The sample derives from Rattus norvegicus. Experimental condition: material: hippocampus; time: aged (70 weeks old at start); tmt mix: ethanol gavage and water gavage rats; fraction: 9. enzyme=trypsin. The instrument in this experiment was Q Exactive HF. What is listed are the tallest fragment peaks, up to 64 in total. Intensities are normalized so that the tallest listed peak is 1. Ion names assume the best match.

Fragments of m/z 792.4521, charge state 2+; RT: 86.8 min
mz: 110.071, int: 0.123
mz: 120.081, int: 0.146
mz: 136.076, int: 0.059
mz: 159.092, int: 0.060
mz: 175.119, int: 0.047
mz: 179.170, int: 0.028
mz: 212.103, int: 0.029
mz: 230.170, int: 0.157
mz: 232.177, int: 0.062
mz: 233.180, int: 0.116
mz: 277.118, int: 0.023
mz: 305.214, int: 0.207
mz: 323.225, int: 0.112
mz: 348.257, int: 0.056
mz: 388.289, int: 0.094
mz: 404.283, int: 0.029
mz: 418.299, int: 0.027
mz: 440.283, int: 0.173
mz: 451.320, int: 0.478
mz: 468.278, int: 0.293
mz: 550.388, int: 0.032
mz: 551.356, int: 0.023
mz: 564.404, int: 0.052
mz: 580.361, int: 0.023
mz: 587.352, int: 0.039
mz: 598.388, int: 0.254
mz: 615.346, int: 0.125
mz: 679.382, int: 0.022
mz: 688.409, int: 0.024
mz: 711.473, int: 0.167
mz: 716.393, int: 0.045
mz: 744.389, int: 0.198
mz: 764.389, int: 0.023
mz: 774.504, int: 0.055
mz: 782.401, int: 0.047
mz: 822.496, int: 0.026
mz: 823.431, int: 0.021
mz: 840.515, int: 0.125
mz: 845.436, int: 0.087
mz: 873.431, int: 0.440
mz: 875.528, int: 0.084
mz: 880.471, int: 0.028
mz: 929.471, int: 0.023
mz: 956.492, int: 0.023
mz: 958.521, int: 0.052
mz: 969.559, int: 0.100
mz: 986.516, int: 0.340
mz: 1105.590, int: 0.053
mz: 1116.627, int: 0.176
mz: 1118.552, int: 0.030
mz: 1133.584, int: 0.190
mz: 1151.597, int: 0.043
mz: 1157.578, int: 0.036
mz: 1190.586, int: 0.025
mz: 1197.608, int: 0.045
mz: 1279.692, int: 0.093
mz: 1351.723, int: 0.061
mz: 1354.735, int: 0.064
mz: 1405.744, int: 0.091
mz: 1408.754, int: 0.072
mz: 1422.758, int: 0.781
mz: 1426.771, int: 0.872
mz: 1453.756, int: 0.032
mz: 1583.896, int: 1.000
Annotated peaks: 451.320 y1, 598.388 y2, 711.473 y3, 840.515 y4, 969.559 y5, 1116.627 y6, 468.278 b1, 615.346 b2, 744.389 b3, 873.431 b4, 986.516 b5, 1133.584 b6, 440.283 a1, 587.352 a2, 716.393 a3, 845.436 a4, 958.521 a5, 1105.590 a6, 1583.896 precursor, 120.081 imm(F), 136.076 imm(Y), 305.214 whole tag
Interpretation: (+304.21)-YFEELFK(+304.21)
Probability correct: 99%
Chemical formula: C65[13C]14H116N10[15N]4O19
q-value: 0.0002
Source protein: Kelch-like protein 11 (Klhl11, D3ZPJ1)
Location: 285-291
Taxon: Rattus norvegicus
Neutral mass: 1582.890 Da
Order not fixed by the main ion series: none